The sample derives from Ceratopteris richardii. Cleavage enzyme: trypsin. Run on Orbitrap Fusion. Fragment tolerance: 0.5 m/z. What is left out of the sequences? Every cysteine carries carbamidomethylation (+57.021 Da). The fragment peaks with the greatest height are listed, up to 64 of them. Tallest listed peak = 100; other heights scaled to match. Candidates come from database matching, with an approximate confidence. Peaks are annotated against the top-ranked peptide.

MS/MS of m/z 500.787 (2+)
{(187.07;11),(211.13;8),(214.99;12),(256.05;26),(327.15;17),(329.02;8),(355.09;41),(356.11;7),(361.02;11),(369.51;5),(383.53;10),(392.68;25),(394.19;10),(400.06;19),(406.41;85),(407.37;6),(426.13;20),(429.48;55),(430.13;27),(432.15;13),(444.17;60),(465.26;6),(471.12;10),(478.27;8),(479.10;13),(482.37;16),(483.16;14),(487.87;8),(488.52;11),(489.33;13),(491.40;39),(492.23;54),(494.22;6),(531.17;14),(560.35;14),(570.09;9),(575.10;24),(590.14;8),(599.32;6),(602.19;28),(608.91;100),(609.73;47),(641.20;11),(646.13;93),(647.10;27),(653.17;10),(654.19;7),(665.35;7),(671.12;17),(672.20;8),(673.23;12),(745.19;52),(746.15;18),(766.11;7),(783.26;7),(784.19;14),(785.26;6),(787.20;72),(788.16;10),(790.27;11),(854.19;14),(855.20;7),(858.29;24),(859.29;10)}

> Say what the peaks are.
[(575.10, "y5"), (646.13, "y6"), (745.19, "y7"), (858.29, "y8"), (429.48, "y8^2+"), (465.26, "y9^2+"), (256.05, "b3"), (355.09, "b4"), (426.13, "b5"), (783.26, "b8"), (854.19, "b9"), (327.15, "a4"), (491.40, "parent-18^2+"), (356.11, "b4 isotope"), (647.10, "y6 isotope"), (746.15, "y7 isotope"), (855.20, "b9 isotope"), (859.29, "y8 isotope")]

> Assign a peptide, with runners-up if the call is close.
{"AALVADEIAK": "very strong, 99%"}

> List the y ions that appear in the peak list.
y5, y6, y7, y8 and y9.

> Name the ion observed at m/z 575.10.
Identity of m/z 575.10: y5 - the last 5 residues (DEIAK), charge 1+.

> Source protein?
Pyruvate, phosphate dikinase (KP509_25G071800, A0A8T2RRH3), residues 835 to 844; it is shared, with other genes numbering 1.